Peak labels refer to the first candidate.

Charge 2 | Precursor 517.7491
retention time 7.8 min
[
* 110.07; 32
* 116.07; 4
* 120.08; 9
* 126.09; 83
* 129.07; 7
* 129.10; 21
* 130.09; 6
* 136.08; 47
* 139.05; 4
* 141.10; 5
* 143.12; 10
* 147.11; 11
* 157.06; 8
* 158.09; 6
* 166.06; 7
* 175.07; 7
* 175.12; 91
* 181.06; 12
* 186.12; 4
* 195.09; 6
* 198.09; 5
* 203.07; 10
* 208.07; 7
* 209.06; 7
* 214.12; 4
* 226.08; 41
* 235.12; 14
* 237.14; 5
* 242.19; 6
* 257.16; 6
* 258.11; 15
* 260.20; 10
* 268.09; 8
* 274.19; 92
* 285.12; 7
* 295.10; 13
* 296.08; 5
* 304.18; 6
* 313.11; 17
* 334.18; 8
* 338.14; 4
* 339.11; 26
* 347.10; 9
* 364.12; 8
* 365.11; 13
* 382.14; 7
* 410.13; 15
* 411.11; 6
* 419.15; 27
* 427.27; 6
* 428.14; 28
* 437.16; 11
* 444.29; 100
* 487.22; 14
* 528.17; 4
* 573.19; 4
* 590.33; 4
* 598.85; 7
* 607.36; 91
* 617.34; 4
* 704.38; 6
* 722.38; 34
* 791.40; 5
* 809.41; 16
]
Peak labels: y3 (444.29) | y2 (274.19) | y1 (175.12) | y4 (607.36) | imm. K(ac)-NH3 (126.09) | imm. Y (136.08) | b2 (226.08) | y5 (722.38) | b4 (428.14) | b3 (313.11) | y6 (809.41) | b4-H2O (410.13) | b3-H2O (295.10) | int. SD (203.07) | imm. K(ac) (143.12) | int. YK[Acetyl] (334.18) | b2-H2O (208.07) | a3 (285.12) | b2-NH3 (209.06) | int. SD-CO (175.07) | b4-NH3 (411.11) | y3-NH3 (427.27) | y4++ (304.18) | y2-NH3 (257.16) | y1-NH3 (158.09) | y5-H2O (704.38) | b3-NH3 (296.08) | y6-H2O (791.40) | a2 (198.09) | y4-NH3 (590.33) | b5-H2O (573.19)
Peptide: [Gln->pyro-Glu]-QNSDYK[Acetyl]VR, 99%
Chemical formula: C44H67N13O16
Explained intensity: 70%
Organism: Streptomyces coelicolor
Stretches of unproven order: Q1-N2

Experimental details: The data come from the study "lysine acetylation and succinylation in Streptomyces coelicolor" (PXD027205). Origin (species): Streptomyces coelicolor. Sample details: strain: M145; material: mycelium cells; medium: TSB with 50 mM glucose; time: log phase, 2 days. The proteins underwent trypsin digestion. Tandem mass spectra were obtained on Q Exactive HF-X by means of HCD fragmentation.